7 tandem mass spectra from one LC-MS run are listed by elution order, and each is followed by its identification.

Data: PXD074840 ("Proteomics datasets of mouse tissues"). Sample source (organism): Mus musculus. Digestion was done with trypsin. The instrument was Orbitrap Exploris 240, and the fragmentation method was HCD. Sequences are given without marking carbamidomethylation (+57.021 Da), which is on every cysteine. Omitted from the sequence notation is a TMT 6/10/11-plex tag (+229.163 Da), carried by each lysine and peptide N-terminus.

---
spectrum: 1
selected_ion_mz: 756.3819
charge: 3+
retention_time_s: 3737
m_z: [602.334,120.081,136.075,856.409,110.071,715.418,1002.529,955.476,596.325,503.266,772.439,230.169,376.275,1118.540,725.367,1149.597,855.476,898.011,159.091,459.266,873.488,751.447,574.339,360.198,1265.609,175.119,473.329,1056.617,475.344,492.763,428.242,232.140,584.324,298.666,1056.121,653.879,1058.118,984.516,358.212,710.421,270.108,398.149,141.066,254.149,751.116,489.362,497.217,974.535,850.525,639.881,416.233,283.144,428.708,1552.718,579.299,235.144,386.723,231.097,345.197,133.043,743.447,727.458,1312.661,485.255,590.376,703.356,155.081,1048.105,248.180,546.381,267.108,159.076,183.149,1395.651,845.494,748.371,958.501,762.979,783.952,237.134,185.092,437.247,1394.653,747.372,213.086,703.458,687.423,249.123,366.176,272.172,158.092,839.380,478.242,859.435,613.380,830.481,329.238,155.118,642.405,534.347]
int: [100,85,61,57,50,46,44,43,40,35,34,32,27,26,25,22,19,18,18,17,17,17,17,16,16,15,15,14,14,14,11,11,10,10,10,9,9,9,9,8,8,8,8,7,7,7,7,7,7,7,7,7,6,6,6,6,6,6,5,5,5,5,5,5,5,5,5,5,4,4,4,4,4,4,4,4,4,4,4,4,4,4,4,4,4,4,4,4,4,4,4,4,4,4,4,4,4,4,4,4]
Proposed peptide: DASVIGTEFYVMEHVQGR, confident, 99%
Chemical formula: C97[13C]4H156N25[15N]O31S; Calculated monoisotopic mass: 2266.1255 Da; Source protein: Acyl-CoA dehydrogenase family member 11 (Acad11, Q80XL6)
Identified fragments: 175.119 y1, 232.140 y2, 360.198 y3, 459.266 y4, 596.325 y5, 298.666 y5^2+, 725.367 y6, 856.409 y7, 428.708 y7^2+, 955.476 y8, 478.242 y8^2+, 1118.540 y9, 1265.609 y10, 1394.653 y11, 1552.718 y13, 345.197 b1, 416.233 b2, 503.266 b3, 602.334 b4, 715.418 b5, 772.439 b6, 873.488 b7, 1002.529 b8, 1149.597 b9, 1312.661 b10, 158.092 y1-NH3, 579.299 y5-NH3, 839.380 y7-NH3, 485.255 b3-H2O, 584.324 b4-H2O, 855.476 b7-H2O, 984.516 b8-H2O, 574.339 a4, 687.423 a5, 845.494 a7, 974.535 a8, 141.066 int AS-H2O, 159.076 int AS, 213.086 int TE-H2O, 231.097 int TE, 237.134 int HV, 267.108 int EH, 366.176 int EHV, 398.149 int MEH, 497.217 int VMEH, 110.071 imm(H), 120.081 imm(F), 136.075 imm(Y), 230.169 intact tag, 1395.651 y11 isotope

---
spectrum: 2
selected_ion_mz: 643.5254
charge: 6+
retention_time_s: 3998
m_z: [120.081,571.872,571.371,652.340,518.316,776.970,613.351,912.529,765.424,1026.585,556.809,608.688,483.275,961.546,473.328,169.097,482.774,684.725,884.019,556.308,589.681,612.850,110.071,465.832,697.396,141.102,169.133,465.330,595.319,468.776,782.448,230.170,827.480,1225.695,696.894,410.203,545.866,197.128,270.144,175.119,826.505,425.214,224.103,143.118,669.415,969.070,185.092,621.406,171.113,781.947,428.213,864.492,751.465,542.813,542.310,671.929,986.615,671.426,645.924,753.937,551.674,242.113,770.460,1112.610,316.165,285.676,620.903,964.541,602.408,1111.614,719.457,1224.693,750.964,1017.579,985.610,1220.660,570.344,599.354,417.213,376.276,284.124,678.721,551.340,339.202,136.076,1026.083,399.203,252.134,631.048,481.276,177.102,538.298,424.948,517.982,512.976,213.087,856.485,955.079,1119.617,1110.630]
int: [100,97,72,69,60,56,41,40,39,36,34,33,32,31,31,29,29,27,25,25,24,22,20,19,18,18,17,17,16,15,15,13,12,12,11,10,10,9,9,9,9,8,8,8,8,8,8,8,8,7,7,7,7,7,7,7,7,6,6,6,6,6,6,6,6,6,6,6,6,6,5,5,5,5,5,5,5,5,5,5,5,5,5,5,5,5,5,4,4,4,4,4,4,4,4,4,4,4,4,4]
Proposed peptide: KRPIHLSFDVDGLDPAFTPATGTPVLGGLSYR, confident, 99%
Chemical formula: C171[13C]8H281N43[15N]2O49; Calculated monoisotopic mass: 3855.1089 Da; Source protein: Arginase-1 (Arg1, Q61176)
Identified fragments: 175.119 y1, 425.214 y3, 538.298 y4, 595.319 y5, 652.340 y6, 765.424 y7, 864.492 y8, 961.546 y9, 481.276 y9^2+, 1119.617 y11, 1220.660 y12, 545.866 b5^2+, 602.408 b6^2+, 645.924 b7^2+, 719.457 b8^2+, 776.970 b9^2+, 518.316 b9^3+, 826.505 b10^2+, 551.340 b10^3+, 884.019 b11^2+, 589.681 b11^3+, 912.529 b12^2+, 608.688 b12^3+, 969.070 b13^2+, 1026.585 b14^2+, 684.725 b14^3+, 1110.630 b16^2+, 1017.579 b14-H2O^2+, 141.102 int PA-CO, 143.118 int GL-CO, 169.097 int PA, 169.133 int PV-CO, 171.113 int GL, 185.092 int DP-CO, 197.128 int PV, 213.087 int DP, 252.134 int TPA-H2O, 270.144 int TPA, 284.124 int DPA, 316.165 int PAF, 417.213 int PAFT, 428.213 int PATGT, 110.071 imm(H), 120.081 imm(F), 136.076 imm(Y), 230.170 intact tag, 551.674 b10^3+ isotope
Further peaks fit a co-eluting peptide: VVLNDGHFIPALGFGTTVPDKVPK (5+), giving 376.276 y1, 473.328 y2, 770.460 b5, 827.480 b6, 964.541 b7, 1111.614 b8, 1224.693 b9

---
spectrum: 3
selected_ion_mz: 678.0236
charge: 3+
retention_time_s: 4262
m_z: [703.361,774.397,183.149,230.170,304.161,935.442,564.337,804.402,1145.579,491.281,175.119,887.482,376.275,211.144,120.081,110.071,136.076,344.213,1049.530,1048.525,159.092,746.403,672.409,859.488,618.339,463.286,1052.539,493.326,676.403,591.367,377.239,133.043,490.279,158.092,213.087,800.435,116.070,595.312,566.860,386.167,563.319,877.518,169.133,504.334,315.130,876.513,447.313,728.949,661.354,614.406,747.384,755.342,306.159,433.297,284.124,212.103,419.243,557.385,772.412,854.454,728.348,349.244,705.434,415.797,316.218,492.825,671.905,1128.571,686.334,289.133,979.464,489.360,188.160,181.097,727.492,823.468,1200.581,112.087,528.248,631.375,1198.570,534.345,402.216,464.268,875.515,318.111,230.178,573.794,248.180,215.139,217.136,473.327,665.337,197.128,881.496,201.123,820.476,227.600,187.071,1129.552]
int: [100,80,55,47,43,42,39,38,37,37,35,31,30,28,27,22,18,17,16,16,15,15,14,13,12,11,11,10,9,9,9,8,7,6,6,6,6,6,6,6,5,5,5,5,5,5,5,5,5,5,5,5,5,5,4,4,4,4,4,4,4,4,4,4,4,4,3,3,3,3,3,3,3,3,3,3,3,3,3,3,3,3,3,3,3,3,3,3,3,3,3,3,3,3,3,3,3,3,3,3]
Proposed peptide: NFPDAIPLMGEQALMR, confident, 99%
Chemical formula: C87[13C]4H147N22[15N]O25S2; Calculated monoisotopic mass: 2031.0484 Da; Source protein: Kynurenine 3-monooxygenase (Kmo, Q91WN4)
Identified fragments: 175.119 y1, 306.159 y2, 419.243 y3, 490.279 y4, 618.339 y5, 747.384 y6, 804.402 y7, 935.442 y8, 1048.525 y9, 1145.579 y10, 344.213 b1, 491.281 b2, 703.361 b4, 774.397 b5, 887.482 b6, 158.092 y1-NH3, 289.133 y2-NH3, 402.216 y3-NH3, 686.334 b4-NH3, 316.218 a1, 463.286 a2, 746.403 a5, 859.488 a6, 183.149 int IP-CO, 187.071 int DA, 211.144 int IP, 213.087 int PD, 284.124 int PDA, 315.130 int GEQ, 318.111 int MGE, 386.167 int GEQA, 528.248 int PLMGE, 112.087 imm(R-NH3), 120.081 imm(F), 230.170 intact tag, 1049.530 y9 isotope

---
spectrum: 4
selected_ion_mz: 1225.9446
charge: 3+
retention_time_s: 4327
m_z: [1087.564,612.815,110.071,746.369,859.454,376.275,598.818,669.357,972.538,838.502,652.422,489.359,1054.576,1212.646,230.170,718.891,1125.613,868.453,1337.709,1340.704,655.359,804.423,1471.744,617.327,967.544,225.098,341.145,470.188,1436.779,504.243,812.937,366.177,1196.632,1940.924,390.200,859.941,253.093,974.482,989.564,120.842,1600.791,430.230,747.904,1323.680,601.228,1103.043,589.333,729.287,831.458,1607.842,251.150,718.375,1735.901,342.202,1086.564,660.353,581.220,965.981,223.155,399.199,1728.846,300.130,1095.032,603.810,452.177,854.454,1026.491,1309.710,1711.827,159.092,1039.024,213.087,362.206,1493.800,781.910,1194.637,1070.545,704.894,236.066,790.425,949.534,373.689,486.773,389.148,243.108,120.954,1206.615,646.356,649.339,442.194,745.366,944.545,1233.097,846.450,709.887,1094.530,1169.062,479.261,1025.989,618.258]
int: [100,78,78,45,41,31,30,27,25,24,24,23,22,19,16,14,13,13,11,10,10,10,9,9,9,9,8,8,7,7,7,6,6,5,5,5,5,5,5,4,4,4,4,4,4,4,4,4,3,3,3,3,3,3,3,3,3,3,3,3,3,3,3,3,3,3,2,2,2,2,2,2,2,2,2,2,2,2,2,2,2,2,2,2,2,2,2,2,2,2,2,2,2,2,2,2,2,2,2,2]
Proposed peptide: CNLEIIDHIVGNQPDQEMQSASEWYLK, confident, 99%
Chemical formula: C155[13C]8H253N39[15N]2O51S2; Calculated monoisotopic mass: 3674.8115 Da; Source protein: 4-hydroxyphenylpyruvate dioxygenase (Hpd, P49429)
Identified fragments: 376.275 y1, 489.359 y2, 652.422 y3, 838.502 y4, 967.544 y5, 1054.576 y6, 1125.613 y7, 1212.646 y8, 1340.704 y9, 1471.744 y10, 1600.791 y11, 1728.846 y12, 1940.924 y14, 390.200 b1, 504.243 b2, 617.327 b3, 746.369 b4, 859.454 b5, 972.538 b6, 1087.564 b7, 612.815 b8^2+, 1337.709 b9, 669.357 b9^2+, 1436.779 b10, 718.891 b10^2+, 1493.800 b11, 1607.842 b12, 804.423 b12^2+, 1735.901 b13, 868.453 b13^2+, 1103.043 b17^2+, 949.534 y5-H2O, 1194.637 y8-H2O, 1323.680 y9-NH3, 1711.827 y12-NH3, 1025.989 y15-H2O^2+, 1026.491 y15-NH3^2+, 1070.545 b7-NH3, 1206.615 b8-H2O, 603.810 b8-H2O^2+, 660.353 b9-H2O^2+, 709.887 b10-H2O^2+, 859.941 b13-NH3^2+, 965.981 b15-NH3^2+, 1094.530 b17-NH3^2+, 362.206 a1, 589.333 a3, 718.375 a4, 831.458 a5, 944.545 a6, 1309.710 a9, 213.087 int PD, 223.155 int HI-CO, 225.098 int DH-CO, 243.108 int NQ, 251.150 int HI, 253.093 int DH, 300.130 int GNQ, 341.145 int QPD, 342.202 int IID, 366.177 int IDH, 389.148 int QEM, 399.199 int VGNQ, 470.188 int PDQE, 479.261 int IIDH, 601.228 int PDQEM, 729.287 int PDQEMQ, 110.071 imm(H), 159.092 imm(W), 230.170 intact tag, 1095.032 b17-NH3^2+ isotope

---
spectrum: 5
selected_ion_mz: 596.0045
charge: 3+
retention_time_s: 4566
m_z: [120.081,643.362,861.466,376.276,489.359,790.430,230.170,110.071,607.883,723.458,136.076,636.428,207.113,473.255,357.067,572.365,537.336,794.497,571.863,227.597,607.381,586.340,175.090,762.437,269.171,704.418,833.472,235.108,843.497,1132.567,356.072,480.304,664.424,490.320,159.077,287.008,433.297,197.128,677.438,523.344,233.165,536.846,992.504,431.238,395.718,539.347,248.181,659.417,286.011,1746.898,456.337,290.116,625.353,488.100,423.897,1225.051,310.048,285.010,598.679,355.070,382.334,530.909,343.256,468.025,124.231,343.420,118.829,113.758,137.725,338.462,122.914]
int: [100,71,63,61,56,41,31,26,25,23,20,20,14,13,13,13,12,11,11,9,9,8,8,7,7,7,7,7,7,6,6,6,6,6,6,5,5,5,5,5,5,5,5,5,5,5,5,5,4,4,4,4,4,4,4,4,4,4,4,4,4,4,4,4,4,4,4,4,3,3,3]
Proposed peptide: GGELGFAMASFLK, confident, 99%
Chemical formula: C77[13C]8H134N16[15N]2O21S; Calculated monoisotopic mass: 1784.9901 Da
Identified fragments: 376.276 y1, 489.359 y2, 636.428 y3, 723.458 y4, 794.497 y5, 473.255 b3, 586.340 b4, 643.362 b5, 790.430 b6, 861.466 b7, 992.504 b8, 625.353 b5-H2O, 1132.567 b10-H2O, 762.437 a6, 833.472 a7, 159.077 int AS, 207.113 int SF-CO, 235.108 int SF, 290.116 int MAS, 120.081 imm(F), 230.170 intact tag

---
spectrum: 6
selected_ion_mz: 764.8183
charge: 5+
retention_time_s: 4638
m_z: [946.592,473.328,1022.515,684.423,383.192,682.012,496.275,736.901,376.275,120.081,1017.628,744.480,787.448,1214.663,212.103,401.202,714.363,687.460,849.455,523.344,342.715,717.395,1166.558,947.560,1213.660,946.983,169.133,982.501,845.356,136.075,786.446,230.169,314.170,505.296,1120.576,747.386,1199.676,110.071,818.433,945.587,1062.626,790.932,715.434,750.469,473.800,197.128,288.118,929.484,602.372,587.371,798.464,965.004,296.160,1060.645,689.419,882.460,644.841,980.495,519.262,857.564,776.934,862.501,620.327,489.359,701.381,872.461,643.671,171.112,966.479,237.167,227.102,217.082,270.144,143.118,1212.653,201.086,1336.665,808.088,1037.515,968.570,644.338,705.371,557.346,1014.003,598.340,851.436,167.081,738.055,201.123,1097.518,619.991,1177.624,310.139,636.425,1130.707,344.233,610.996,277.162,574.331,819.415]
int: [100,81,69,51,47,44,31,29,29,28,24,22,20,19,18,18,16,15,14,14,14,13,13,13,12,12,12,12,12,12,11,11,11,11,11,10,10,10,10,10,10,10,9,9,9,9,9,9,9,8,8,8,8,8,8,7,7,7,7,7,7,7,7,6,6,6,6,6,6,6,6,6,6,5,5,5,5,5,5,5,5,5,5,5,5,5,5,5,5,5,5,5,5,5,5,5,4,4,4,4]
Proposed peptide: FGAPLFLSHPHFYNADPVLSEAVLGLNPNPK, confident, 99%
Chemical formula: C175[13C]8H273N41[15N]2O46; Calculated monoisotopic mass: 3819.0554 Da; Source protein: Scavenger receptor class B member 1 (Scarb1, Q61009)
Identified fragments: 376.275 y1, 473.328 y2, 237.167 y2^2+, 587.371 y3, 684.423 y4, 342.715 y4^2+, 798.464 y5, 968.570 y7, 505.296 b3, 715.434 b5, 862.501 b6, 1199.676 b9, 717.395 b11^2+, 790.932 b12^2+, 872.461 b13^2+, 929.484 b14^2+, 619.991 b14^3+, 965.004 b15^2+, 643.671 b15^3+, 1022.515 b16^2+, 682.012 b16^3+, 714.363 b17^3+, 1120.576 b18^2+, 747.386 b18^3+, 1014.003 b16-NH3^2+, 288.118 int SEA, 383.192 int ADPV, 401.202 int LSEA, 110.071 imm(H), 120.081 imm(F), 136.075 imm(Y), 230.169 intact tag, 620.327 b14^3+ isotope
Further peaks fit a co-eluting peptide: DIVYEMGELGVLGPTIK (3+), giving 489.359 y2, 557.346 b3, 687.460 y4, 744.480 y5, 849.455 b5, 857.564 y6, 980.495 b6, 1037.515 b7, 1166.558 b8, 1336.665 b10

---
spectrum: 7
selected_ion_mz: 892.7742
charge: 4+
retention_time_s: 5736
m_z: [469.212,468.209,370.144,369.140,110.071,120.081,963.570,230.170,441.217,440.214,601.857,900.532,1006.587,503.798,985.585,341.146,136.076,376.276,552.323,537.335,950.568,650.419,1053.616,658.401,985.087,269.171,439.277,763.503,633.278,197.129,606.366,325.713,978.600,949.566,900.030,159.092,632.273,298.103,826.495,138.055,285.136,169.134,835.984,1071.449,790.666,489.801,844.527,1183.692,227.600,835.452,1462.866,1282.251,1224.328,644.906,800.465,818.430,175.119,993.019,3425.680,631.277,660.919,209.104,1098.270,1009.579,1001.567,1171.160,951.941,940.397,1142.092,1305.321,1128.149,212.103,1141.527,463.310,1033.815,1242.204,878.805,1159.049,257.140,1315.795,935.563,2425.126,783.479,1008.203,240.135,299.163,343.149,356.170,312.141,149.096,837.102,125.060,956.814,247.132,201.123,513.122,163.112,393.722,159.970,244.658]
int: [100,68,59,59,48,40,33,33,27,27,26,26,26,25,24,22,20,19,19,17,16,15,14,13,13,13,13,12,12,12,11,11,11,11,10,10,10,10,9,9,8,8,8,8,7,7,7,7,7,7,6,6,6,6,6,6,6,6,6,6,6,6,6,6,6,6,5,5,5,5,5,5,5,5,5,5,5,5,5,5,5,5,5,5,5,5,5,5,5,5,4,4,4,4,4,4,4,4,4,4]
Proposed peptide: GIHLINEPVIFHAVFSMIKPFLTEK, confident, 99%
Chemical formula: C162[13C]12H274N35[15N]3O39S; Calculated monoisotopic mass: 3567.0660 Da; Source protein: Alpha-tocopherol transfer protein (Ttpa, Q8BWP5)
Identified fragments: 376.276 y1, 606.366 y3, 963.570 y6, 660.919 y7^2+, 826.495 y10^2+, 900.030 y11^2+, 949.566 y12^2+, 985.087 y13^2+, 1053.616 y14^2+, 1183.692 y16^2+, 537.335 b3, 269.171 b3^2+, 650.419 b4, 325.713 b4^2+, 763.503 b5, 439.277 b6^2+, 1006.587 b7, 503.798 b7^2+, 552.323 b8^2+, 601.857 b9^2+, 1315.795 b10, 658.401 b10^2+, 1462.866 b11, 800.465 b12^2+, 835.984 b13^2+, 978.600 a7, 341.146 int NEP, 356.170 int FHA, 440.214 int NEPV, 110.071 imm(H), 120.081 imm(F), 230.170 intact tag, 985.585 y13^2+ isotope